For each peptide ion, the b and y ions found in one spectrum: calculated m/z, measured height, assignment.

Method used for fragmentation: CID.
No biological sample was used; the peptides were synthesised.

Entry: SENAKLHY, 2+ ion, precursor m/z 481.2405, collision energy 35
182.081: 18 y1
217.082: 38 b2
316.182: 1 y5^2
319.140: 19 y2
331.125: 6 b3
373.203: 86 y6^2
390.704: 100 b7^2
402.162: 14 b4
432.224: 21 y3
437.725: 10 y7^2
530.257: 4 b5
560.319: 22 y4
631.356: 24 y5
643.341: 13 b6
745.399: 65 y6
780.400: 31 b7

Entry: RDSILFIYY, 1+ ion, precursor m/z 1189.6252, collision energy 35
345.145: 2 y2
359.167: 3 b3
472.251: 7 b4
585.336: 17 b5
732.404: 40 b6
845.488: 44 b7
918.497: 1 y7
1008.551: 100 b8

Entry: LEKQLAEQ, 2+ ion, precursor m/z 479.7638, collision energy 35
147.076: 13 y1
243.134: 56 b2
276.119: 11 y2
342.208: 7 b6^2
347.156: 34 y3
358.701: 3 y6^2
371.229: 10 b3
406.729: 31 b7^2
423.222: 40 y7^2
460.240: 11 y4
499.287: 11 b4
588.299: 16 y5
612.372: 64 b5
683.409: 50 b6
716.394: 96 y6
812.451: 100 b7
845.436: 9 y7

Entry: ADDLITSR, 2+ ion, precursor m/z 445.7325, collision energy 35
175.119: 9 y1
187.071: 15 b2
262.151: 20 y2
302.098: 20 b3
352.701: 6 y6^2
363.199: 100 y3
410.214: 3 y7^2
415.182: 45 b4
476.283: 89 y4
528.266: 48 b5
589.367: 14 y5
629.314: 11 b6
704.394: 47 y6
716.346: 6 b7
819.421: 2 y7

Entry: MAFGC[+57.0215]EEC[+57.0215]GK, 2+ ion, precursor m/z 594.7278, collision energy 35
203.085: 7 b2
204.134: 2 y2
350.153: 13 b3
364.165: 8 y3
391.644: 2 y6^2
407.175: 3 b4
493.208: 6 y4
493.689: 100 y8^2
529.208: 11 y9^2
567.205: 3 b5
622.250: 9 y5
696.248: 3 b6
782.281: 13 y6
825.291: 5 b7
839.302: 49 y7
985.321: 5 b8
986.371: 44 y8
1042.343: 2 b9
1057.408: 8 y9

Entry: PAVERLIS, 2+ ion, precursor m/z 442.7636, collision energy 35
169.097: 19 b2
219.134: 3 y2
268.166: 6 b3
277.158: 3 b5^2
333.700: 34 b6^2
358.719: 1 y6^2
390.242: 100 b7^2
397.208: 5 b4
488.319: 5 y4
553.309: 3 b5
617.362: 18 y5
666.393: 22 b6
716.430: 47 y6
779.477: 7 b7
787.467: 14 y7

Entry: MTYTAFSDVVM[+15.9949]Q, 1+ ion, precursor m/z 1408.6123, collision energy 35
492.249: 3 y4
497.206: 2 b4
568.244: 3 b5
607.276: 10 y5
694.308: 29 y6
715.312: 14 b6
802.344: 5 b7
841.376: 47 y7
912.413: 16 y8
917.371: 34 b8
1013.461: 21 y9
1016.439: 90 b9
1115.508: 100 b10
1176.524: 22 y10
1262.543: 90 b11

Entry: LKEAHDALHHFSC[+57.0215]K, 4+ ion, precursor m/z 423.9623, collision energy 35
147.113: 1 y1
197.591: 3 y3^2
242.186: 7 b2
271.126: 1 y4^2
290.166: 12 b5^2
307.143: 1 y2
339.655: 99 y5^2
347.680: 10 b6^2
371.229: 8 b3
372.175: 4 y9^3
383.198: 3 b7^2
384.868: 18 b10^3
394.175: 14 y3
408.185: 10 y6^2
417.861: 24 y10^3
433.891: 4 b11^3
439.740: 1 b8^2
441.540: 28 y11^3
442.266: 11 b4
462.902: 4 b12^3
464.727: 7 y7^2
484.554: 50 y12^3
500.245: 16 y8^2
508.270: 64 b9^2
516.245: 3 b13^3
527.253: 100 y13^3
541.244: 30 y4
557.759: 30 y9^2
576.799: 6 b10^2
579.325: 2 b5
626.288: 4 y10^2
661.807: 7 y11^2
678.303: 7 y5
694.352: 3 b6
726.328: 7 y12^2
815.362: 1 y6
878.473: 2 b8